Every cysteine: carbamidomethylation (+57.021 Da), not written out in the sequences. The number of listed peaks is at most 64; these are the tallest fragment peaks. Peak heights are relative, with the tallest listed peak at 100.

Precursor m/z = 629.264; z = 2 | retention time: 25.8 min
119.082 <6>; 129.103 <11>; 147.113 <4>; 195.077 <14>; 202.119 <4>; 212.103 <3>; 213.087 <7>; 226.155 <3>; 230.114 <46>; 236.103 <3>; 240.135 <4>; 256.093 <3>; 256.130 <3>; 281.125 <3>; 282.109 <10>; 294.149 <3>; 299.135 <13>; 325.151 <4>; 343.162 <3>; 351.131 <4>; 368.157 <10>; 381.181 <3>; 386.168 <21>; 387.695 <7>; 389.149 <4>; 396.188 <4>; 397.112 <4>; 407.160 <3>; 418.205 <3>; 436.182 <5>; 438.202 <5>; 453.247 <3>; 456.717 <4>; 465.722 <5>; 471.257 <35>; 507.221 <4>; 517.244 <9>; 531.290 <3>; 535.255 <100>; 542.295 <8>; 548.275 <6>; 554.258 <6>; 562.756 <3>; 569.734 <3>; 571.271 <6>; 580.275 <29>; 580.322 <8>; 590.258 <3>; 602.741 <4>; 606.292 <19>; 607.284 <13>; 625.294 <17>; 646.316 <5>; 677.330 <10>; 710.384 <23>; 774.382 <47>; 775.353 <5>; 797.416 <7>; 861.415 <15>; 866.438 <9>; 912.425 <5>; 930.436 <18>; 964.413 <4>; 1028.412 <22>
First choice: TQS(+79.97)SPAAPGSM(+15.99)K (prob. 0.99)
PTMs: phosphorylation on S3 and oxidation on M11 | Formula: C47H81N14O22PS | Monoisotopic mass: 1256.5108 Da | Intensity explained: 76% | Backbone bonds with an ion: 10 of 11 | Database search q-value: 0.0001 | Source protein: Histone deacetylase 5 (Hdac5, Q9Z2V6) | Neutral mass: 1256.513 Da | Stretches of unproven order: T1-Q2
Peak identities:
m/z 129.103: y1-H2O
m/z 147.113: y1
m/z 202.119: a2
m/z 212.103: b2-H2O
m/z 213.087: b2-NH3
m/z 230.114: b2
m/z 240.135: PAA internal
m/z 256.130: SPA internal
m/z 294.149: y2
m/z 299.135: b3-H3PO4
m/z 381.181: y3
m/z 386.168: b4-H3PO4
m/z 387.695: y8++
m/z 389.149: PGSM(+15.99) internal
m/z 397.112: b3
m/z 438.202: y4
m/z 465.722: y10-H3PO4++
m/z 471.257: y5-CH4SO
m/z 517.244: y5-H2O
m/z 535.255: y5
m/z 542.295: y6-CH4SO
m/z 554.258: b6-H3PO4
m/z 569.734: y11-H2O++
m/z 580.275: precursor-H3PO4++
m/z 606.292: y6
m/z 625.294: b7-H3PO4
m/z 677.330: y7
m/z 710.384: y8-CH4SO
m/z 774.382: y8
m/z 797.416: y9-CH4SO
m/z 861.415: y9
m/z 930.436: y10-H3PO4
m/z 964.413: y10-CH4SO
m/z 1028.412: y10

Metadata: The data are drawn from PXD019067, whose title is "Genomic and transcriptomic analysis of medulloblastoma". In terms of species, the sample is from Mus musculus. Proteins were digested with trypsin. Spectra were acquired on LTQ Orbitrap Elite.